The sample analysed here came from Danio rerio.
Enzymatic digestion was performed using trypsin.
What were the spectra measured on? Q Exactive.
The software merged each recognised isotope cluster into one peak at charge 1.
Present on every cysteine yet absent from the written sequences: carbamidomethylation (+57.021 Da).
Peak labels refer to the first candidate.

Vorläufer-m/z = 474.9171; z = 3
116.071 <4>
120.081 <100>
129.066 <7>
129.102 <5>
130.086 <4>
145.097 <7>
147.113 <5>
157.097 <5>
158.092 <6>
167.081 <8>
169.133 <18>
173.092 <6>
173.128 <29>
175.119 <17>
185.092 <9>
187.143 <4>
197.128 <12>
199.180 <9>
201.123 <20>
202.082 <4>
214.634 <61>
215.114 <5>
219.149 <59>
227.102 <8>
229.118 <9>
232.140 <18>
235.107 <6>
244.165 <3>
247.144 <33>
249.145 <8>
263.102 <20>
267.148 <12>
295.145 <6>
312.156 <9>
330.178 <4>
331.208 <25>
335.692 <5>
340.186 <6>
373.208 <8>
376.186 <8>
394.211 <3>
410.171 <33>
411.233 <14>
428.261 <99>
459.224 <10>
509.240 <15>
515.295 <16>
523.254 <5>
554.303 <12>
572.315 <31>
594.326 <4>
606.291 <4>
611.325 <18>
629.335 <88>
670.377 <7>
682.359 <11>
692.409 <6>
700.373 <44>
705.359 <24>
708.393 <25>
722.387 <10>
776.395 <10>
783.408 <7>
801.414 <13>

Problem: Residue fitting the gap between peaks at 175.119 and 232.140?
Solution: Taking the difference yields 57.021, in agreement with glycine (G), residue mass 57.021.

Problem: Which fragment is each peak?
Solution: y1 +R (175.119), y2 +G (232.140), y3 +V (331.208), y4 +P (428.261), y4++ (214.634), y5 +S (515.295), y6 +G (572.315), y7 +G (629.335), y8 +A (700.373), y9 +T (801.414), b2 +VF (247.144), b3 +F (394.211), b4 +D (509.240), y1-NH3 (158.092), y2-NH3 (215.114), y4-NH3 (411.233), y5-H2O++ (249.145), y6-H2O (554.303), y7-H2O (611.325), y8-H2O (682.359), y9-H2O (783.408), b6-H2O (705.359), b7-H2O (776.395), a2 (219.149), internal AG (129.066), internal VG-CO (129.102), internal TA-CO (145.097), internal VG (157.097), internal SP-H2O (167.081), internal PV-CO (169.133), internal TA (173.092), internal SP (185.092), internal PV (197.128), internal DL-CO (201.123), internal GGS (202.082), internal DL (229.118), internal FD-CO (235.107), internal FD (263.102), internal FF-CO (267.148), internal FF (295.145), internal FDL (376.186), internal FFD (410.171), internal FFDL (523.254), imm(F) (120.081)

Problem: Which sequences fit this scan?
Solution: VFFDLTAGGSPVGR
Posterior probability: 0.99

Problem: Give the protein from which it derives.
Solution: Peptidyl-prolyl cis-trans isomerase (ppiaa, A0A8M1PHT1), residues 6 to 19.